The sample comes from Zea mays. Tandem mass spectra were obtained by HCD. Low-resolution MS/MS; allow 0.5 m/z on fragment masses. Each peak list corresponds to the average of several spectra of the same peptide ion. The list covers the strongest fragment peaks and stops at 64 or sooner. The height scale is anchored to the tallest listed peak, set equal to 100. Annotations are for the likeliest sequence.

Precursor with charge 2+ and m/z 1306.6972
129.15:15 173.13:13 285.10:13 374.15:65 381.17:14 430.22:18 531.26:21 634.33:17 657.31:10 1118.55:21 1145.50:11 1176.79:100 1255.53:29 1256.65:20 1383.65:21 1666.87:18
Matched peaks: 531.26 is y(4), 1118.55 is y(9), 1255.53 is y(10) +H, 1383.65 is y(11) +Q, 1666.87 is y(14) +GIL, 1176.79 is y(20)^2, 634.33 is b(5), 285.10 is y(2)-H2O, 1256.65 is y(10)+i
Top candidate: FIPIYLAQGILQHDPFEVLDQR (high)
Modified residues: none
Calculated monoisotopic mass: 2611.3799 Da
Explained intensity: 64%
Bonds covered: 7 of 21
Stretches of unproven order: F1-I2, P3-Y5, L6-Q8, G9-L11, D14-V18, L19-R22